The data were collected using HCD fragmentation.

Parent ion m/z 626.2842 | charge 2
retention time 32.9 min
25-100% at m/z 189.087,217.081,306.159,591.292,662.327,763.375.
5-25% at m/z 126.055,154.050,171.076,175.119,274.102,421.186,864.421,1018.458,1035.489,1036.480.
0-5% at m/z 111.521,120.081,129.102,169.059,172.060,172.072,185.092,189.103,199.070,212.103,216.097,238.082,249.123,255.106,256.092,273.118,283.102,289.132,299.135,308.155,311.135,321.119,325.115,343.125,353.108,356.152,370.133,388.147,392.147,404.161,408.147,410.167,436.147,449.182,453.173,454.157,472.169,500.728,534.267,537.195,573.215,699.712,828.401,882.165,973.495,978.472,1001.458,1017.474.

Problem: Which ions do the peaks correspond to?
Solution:
mz,ion
172.07,internal-GN
175.12,y1
189.09,a2
199.07,b2-H2O
216.10,internal-NT
217.08,b2
255.11,internal-GNT-H2O
256.09,b3-H2O
273.12,internal-GNT
274.10,b3
289.13,y2-NH3
306.16,y2
370.13,b4-H2O
388.15,b4
404.16,y3-NH3
421.19,y3
472.17,b5-NH3
534.27,y4
573.22,b6-NH3
591.29,y5
662.33,y6
763.38,y7
864.42,y8
978.47,y9
1017.47,y10-H2O
1018.46,y10-NH3
1035.49,y10

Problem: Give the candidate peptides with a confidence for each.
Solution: SEGNTTAGLDMR (0.99)

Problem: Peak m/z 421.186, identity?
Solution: The peak at m/z 421.186 belongs to y3, i.e. the last 3 residues (DMR), charge 1+.